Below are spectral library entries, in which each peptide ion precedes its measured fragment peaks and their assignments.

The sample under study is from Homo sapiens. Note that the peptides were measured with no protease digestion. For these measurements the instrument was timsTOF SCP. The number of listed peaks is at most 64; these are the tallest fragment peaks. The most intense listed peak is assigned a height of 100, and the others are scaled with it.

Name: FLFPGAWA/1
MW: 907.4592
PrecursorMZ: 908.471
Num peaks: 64
261.162 4 b2
302.151 3 int FPG
345.197 4
347.179 2 y3
373.196 5
383.221 2
384.208 10
390.214 3
412.037 2
412.201 11 int PGAW
415.232 3 int LFPG
417.208 3
425.199 2
434.250 4
442.114 2
470.152 2
483.168 3
483.236 3
486.273 9
490.353 2
501.174 4
501.248 100 y5
505.283 4 b4
517.223 3
531.230 7
532.273 2
537.242 3
541.281 3
559.267 5
562.302 6 b5
563.243 3
583.051 2
587.327 3
593.258 5
605.348 8 a6
620.119 2
630.301 3
633.342 24 b6
644.364 3
648.314 40 y6
672.348 4
706.342 3
708.328 2
715.113 2
732.438 2
759.247 2
761.138 2
762.431 2
772.365 2
773.215 2
791.430 8 a7
793.425 5
819.427 10 b7
826.504 2
832.422 2
836.478 2
848.479 3
855.329 2
889.407 5
890.406 15
891.473 17
910.457 9
912.530 14
940.506 2
Conf.: 99%

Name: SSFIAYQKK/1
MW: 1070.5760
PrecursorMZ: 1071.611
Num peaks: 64
240.136 37
275.211 21 y2
292.130 42
304.150 28
322.144 43 b3
324.222 18
348.193 50 int SFI
354.245 18
356.201 20
363.171 42 int AYQ
385.243 32
396.242 25
403.200 23
403.268 84 y3
420.229 28 int YQK
435.225 28 b4
442.217 26
461.152 28
499.312 19
506.258 83 b5
509.229 22
512.284 20
554.292 19
557.244 21
565.911 27
566.327 88 y4
570.197 19
606.321 19
613.318 24
620.339 22 y5-NH3
637.369 66 y5
641.337 30 a6
642.391 40
651.412 22
658.301 20
665.242 23
669.323 100 b6
674.265 22
679.457 19
685.217 24
699.375 20
709.410 28
744.349 40
761.362 42
769.412 21
777.419 18
797.407 36 b7
812.406 27
846.389 21
871.519 19
872.403 24
877.346 23
881.428 20
920.437 23
923.339 24
925.446 43 b8
944.491 39
957.441 29
964.406 20
1021.483 31
1042.592 19
1043.592 81
1054.600 27
1055.544 34
Conf.: 90%